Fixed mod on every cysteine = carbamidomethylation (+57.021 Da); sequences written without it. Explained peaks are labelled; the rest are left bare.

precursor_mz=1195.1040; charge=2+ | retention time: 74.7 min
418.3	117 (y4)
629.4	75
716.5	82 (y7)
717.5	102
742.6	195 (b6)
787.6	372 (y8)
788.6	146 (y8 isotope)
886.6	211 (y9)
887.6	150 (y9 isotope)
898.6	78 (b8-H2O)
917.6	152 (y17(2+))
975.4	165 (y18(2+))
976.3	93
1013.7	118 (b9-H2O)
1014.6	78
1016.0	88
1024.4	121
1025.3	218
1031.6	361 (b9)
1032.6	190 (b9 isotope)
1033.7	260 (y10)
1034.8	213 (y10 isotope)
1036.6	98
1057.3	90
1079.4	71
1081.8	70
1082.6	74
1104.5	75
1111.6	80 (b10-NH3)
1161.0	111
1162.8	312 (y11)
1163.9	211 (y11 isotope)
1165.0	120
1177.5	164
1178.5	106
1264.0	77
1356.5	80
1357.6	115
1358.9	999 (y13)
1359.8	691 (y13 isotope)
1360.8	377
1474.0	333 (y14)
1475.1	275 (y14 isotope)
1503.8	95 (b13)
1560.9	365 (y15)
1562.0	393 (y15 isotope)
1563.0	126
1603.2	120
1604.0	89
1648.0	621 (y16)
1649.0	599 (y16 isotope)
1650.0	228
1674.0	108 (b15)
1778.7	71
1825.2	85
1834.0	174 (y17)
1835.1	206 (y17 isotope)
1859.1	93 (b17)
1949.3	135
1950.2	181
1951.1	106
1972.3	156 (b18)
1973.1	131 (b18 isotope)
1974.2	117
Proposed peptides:
* IDIVN(+0.98)WSSDPVEFVANALSPSK (95%)
PTMs: deamidation on N5 | Molecular formula: C108H165N25O36 | Calculated monoisotopic mass: 2388.1849 Da | Intensity explained: 70% | Bond coverage: 13 of 21 | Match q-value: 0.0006 | Protein's organism: Bacillus subtilis

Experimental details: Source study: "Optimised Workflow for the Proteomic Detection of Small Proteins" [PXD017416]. Sample from Bacillus subtilis subsp. subtilis str. 168. The sample: strain: 168 trp+; material: cells (intracellular proteins); extract: Lys-C digest; method: LTQ Orbitrap Elite, CID. Peptide fragmentation: CID. Fragments were measured at unit resolution, so match them within 0.5 m/z.